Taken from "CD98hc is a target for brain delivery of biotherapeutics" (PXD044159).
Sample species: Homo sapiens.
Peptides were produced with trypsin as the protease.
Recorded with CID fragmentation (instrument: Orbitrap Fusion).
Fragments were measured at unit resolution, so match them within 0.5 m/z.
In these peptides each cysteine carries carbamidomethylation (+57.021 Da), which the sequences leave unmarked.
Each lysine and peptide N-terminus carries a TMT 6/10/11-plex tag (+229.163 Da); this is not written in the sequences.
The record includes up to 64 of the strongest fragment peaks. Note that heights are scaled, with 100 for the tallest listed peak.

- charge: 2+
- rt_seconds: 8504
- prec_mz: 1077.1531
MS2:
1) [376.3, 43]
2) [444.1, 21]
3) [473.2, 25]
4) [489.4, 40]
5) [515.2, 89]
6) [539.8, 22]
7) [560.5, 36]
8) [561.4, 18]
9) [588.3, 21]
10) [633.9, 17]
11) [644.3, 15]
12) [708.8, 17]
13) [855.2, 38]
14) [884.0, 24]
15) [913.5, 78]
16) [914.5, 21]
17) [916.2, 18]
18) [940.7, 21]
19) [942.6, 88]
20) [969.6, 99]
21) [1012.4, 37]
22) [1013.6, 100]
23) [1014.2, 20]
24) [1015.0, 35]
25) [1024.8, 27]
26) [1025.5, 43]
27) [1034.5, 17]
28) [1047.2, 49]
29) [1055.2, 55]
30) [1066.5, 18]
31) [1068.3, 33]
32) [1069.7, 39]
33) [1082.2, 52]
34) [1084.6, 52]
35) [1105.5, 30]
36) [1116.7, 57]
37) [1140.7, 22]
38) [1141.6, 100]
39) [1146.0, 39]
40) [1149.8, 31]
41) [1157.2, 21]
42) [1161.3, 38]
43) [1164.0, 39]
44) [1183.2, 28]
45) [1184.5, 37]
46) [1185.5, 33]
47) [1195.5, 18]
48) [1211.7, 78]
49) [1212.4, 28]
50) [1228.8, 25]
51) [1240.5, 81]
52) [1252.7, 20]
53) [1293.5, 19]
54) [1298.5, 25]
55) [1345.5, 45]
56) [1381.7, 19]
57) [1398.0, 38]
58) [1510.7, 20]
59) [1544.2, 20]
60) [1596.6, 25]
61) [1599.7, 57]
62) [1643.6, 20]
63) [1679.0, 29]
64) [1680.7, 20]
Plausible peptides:
  TIAEQAVAAGVPVEVIK [99%]
Formula: C92[13C]8H171N21[15N]2O28
Monoisotopic mass: 2152.2873 Da
Error: +2.0 ppm
Intensity explained: 34%
Backbone bonds with an ion: 10 of 16
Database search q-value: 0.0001
From protein: Guanylate cyclase soluble subunit alpha-1 (GUCY1A1, Q02108)
Protein positions: 117-133
Species: Homo sapiens
Observed mass: 2152.292 Da
Fragment ions: 376.3: y1 | 489.4: y2 | 515.2: b3 | 588.3: y3 | 644.3: b4 | 913.5: y6 | 942.6: b7 | 1013.6: b8 | 1066.5: b9-H2O | 1068.3: prec-H2O++ | 1069.7: y8 | 1084.6: b9 | 1140.7: y9 | 1141.6: b10 | 1211.7: y10